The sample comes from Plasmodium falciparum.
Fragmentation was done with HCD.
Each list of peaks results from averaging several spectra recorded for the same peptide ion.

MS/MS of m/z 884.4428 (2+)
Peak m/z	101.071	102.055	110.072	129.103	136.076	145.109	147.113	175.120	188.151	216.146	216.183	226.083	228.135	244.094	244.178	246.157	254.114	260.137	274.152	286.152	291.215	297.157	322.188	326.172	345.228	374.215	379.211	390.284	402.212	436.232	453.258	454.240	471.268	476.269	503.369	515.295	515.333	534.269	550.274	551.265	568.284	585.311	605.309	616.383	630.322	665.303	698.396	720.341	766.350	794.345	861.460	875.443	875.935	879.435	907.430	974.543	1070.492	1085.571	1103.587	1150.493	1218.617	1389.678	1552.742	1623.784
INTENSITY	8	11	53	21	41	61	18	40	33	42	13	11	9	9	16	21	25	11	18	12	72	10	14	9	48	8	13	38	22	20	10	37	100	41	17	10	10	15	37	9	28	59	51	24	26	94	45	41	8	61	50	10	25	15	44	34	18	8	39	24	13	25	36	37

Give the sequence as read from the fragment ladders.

The precursor is at m/z 884.4428, its charge is 2+, and its neutral mass is 1766.871 Da.

y ions read from the C-terminal end; the starting point is water plus a proton (19.018):
y1 175.120: +156.102 = R
y3 374.215: +199.095 = a gap, perhaps A + Q
y4 471.268: +97.053 = P
y5 585.311: +114.043 = N
y6 698.396: +113.085 = L/I
y7 861.460: +163.064 = Y
y8 974.543: +113.083 = L/I
y9 1103.587: +129.044 = E
y10 1218.617: +115.030 = D
y12 1389.678: +171.061 = a gap, perhaps G + N
y13 1552.742: +163.064 = Y
From the final y ion to the whole peptide (MH+): 215.14 = A with the terminal +144.10

The b ladder begins at 1.007 (a proton) and is read from the N-terminus:
b1 216.146: +215.139 = A with the terminal +144.10
b2 379.211: +163.065 = Y
b3 436.232: +57.021 = G
b4 550.274: +114.042 = N
b5 665.303: +115.029 = D
b6 794.345: +129.042 = E
b7 907.430: +113.085 = L/I
b8 1070.492: +163.062 = Y

Sequence with mass gaps: (itraq4)-AYGNDELYLNP{199.095}R. Mass does not tell L from I, so L stands for either.

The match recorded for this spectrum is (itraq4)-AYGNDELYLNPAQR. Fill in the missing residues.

199.095 = AQ (calculated 199.096)
Peptide mass: 1766.871 Da (calculated).

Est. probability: 0.99
Assignments:
101.071  Imm-Q
102.055  Imm-E
136.076  Imm-Y
145.109  whole tag
175.120  y1
188.151  a1
216.146  b1
228.135  int LN
286.152  y2-NH3
297.157  int PAQ
374.215  y3
379.211  b2
436.232  b3
453.258  y4-H2O
454.240  y4-NH3
471.268  y4
550.274  b4
568.284  y5-NH3
585.311  y5
665.303  b5
698.396  y6
766.350  a6
794.345  b6
861.460  y7
875.443  precursor-H2O++
875.935  precursor-NH3++
879.435  a7
907.430  b7
974.543  y8
1070.492  b8
1085.571  y9-H2O
1103.587  y9
1218.617  y10
1389.678  y12
1552.742  y13